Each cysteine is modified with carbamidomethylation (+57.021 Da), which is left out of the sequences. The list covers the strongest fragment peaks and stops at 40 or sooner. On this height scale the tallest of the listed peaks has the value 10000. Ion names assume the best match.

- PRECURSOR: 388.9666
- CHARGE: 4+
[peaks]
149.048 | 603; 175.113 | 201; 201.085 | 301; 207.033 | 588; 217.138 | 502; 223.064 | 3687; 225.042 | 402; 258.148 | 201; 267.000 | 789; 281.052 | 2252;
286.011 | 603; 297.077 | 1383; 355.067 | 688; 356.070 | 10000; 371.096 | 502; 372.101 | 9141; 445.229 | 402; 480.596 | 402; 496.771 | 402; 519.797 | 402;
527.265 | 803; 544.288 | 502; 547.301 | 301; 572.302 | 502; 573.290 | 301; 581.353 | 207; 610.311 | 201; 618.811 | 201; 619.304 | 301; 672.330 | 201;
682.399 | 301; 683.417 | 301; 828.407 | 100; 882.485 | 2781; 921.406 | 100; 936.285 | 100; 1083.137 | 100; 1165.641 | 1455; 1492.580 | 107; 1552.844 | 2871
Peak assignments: 581.353 (y(5)) | 682.399 (y(6) +T) | 882.485 (y(8) +AE) | 519.797 (y(10)++ +GV) | 258.148 (b(5)++) | 572.302 (b(6) +G) | 1552.844 (parent)
Top candidate: VKDATGVAETHAVVR
Probability: 90%
PTMs: none
Formula: C66H113N21O22
Precursor mass error: +0.3 ppm
Explained intensity: 16%
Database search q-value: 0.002
Residues the ladder does not order: V1-T5, A8-E9, H11-R15

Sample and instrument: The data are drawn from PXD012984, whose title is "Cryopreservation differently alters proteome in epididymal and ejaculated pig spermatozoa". The analysed material came from Sus scrofa domesticus. The study compares the proteome of fresh and frozen-thawed boar spermatozoa taken from the cauda epididymis and from the ejaculate of the same boars, which differ in how well they survive freezing. Four sperm sources (fresh and frozen-thawed, epididymal and ejaculated) were quantified by SWATH with three technical replicates each. Sperm pellets extracted in urea/thiourea/CHAPS buffer, cleaned by 1D SDS-PAGE, in-gel trypsin digestion; nanoLC C18 180 min gradient on TripleTOF 5600, data-dependent acquisition for the spectral library and SWATH for quantification. Conditions of this sample: material: spermatozoa. Proteins were cut into peptides with trypsin. Source instrument: TripleTOF 5600.